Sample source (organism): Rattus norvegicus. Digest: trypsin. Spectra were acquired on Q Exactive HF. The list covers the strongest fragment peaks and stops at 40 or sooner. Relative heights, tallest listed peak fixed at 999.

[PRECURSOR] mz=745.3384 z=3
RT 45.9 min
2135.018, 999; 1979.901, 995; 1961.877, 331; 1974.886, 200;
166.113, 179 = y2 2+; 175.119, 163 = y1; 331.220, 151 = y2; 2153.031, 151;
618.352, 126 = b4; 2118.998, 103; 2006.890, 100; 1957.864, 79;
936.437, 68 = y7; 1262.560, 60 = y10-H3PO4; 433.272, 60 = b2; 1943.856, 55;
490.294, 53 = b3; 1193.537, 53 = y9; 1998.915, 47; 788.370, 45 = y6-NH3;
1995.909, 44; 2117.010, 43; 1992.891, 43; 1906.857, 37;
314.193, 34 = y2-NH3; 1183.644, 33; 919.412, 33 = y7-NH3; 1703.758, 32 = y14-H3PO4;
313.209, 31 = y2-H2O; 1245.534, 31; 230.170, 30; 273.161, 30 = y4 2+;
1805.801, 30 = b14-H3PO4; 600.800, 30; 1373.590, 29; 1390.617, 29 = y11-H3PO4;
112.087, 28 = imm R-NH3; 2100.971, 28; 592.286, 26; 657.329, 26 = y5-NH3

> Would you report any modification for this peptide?
Yes, the peptide carries a TMTpro tag on the N-terminus and phosphorylation on S7.

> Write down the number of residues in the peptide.
16 residues long.

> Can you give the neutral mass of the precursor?
2232.993 Da, calculated as (m/z − 1.00728) × 3.

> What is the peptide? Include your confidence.
(+304.21)-GAGQQQS(+79.97)QEMMEVDRR
Certainty: confident, 99%

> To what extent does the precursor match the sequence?
Taking 745.3387 as the calculated m/z, the error equals -0.4 ppm.

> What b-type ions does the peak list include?
b2, b3 and b4.

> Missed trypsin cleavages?
The count is 1, after R15.

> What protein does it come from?
Protein phosphatase 1 regulatory subunit 7 (Ppp1r7, Q5HZV9), residues 6 to 21.